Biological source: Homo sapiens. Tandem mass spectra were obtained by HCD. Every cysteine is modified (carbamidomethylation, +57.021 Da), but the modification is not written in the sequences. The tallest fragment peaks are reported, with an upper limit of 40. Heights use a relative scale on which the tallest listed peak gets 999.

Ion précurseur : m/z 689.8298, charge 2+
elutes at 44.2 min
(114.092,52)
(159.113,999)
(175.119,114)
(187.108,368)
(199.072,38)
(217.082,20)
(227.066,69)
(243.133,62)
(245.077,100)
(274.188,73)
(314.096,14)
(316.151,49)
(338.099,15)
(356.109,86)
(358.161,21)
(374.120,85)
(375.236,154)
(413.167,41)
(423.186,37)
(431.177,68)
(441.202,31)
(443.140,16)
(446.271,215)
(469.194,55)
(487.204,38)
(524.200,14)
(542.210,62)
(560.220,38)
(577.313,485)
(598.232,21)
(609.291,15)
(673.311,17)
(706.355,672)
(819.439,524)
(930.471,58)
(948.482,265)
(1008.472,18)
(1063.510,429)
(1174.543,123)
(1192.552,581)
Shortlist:
- SVEDELEMATVR (confidence 99%)
PTMs: none
Molecular formula: C56H95N15O23S
Monoisotopic mass: 1377.6446 Da
Mass error: +0.3 ppm
Matched intensity: 95%
Measured neutral mass: 1377.645 Da
Order not fixed by the main ion series: S1-V2
Peak annotations:
159.113  a2
706.355  y6
1192.552  y10
819.439  y7
577.313  y5
1063.510  y9
187.108  b2
948.482  y8
446.271  y4
375.236  y3
1174.543  y10-H2O
175.119  y1
245.077  int. ED
356.109  int. EDE-H2O
374.120  int. EDE
274.188  y2
227.066  int. ED-H2O
431.177  b4
542.210  b5-H2O
243.133  int. EL
930.471  y8-H2O
316.151  b3
413.167  b4-H2O
560.220  b5
487.204  int. EDEL
358.161  int. DEL
217.082  int. ED-CO
673.311  b6